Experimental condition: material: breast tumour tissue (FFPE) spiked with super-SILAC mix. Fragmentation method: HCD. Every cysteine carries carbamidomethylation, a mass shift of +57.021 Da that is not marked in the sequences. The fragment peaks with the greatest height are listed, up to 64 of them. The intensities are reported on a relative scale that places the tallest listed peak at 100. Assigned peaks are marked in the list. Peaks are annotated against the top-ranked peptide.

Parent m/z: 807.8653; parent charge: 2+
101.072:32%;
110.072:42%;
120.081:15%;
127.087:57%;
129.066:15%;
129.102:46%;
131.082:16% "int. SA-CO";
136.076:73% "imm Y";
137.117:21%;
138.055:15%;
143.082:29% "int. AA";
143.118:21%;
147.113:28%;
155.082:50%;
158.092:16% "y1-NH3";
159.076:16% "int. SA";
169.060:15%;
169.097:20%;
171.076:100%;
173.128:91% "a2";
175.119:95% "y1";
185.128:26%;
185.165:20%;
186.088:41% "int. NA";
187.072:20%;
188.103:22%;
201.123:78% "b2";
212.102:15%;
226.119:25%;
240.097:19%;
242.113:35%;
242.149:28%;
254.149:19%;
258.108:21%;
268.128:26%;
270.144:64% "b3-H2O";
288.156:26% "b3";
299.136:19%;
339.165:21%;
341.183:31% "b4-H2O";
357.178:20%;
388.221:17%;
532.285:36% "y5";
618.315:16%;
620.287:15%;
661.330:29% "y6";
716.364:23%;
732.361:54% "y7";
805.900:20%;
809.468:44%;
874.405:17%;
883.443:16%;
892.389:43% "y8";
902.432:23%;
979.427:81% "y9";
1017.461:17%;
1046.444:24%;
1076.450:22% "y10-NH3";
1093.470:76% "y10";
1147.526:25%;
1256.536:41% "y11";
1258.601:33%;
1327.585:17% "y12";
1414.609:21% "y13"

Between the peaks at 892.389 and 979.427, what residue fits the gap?
The interval measures 87.038 and matches serine (S), residue mass 87.032.

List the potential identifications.
SLSAYNSCAETNAAR
How sure: high
Competing matches: -

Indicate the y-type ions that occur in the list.
y1, y5, y6, y7, y8, y9, y10, y11, y12 and y13.

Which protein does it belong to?
Carnitine O-acetyltransferase (CRAT, P43155), residues 588 to 602.

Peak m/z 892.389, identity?
For m/z 892.389, the assignment is y8: the last 8 residues (CAETNAAR), charge 1+.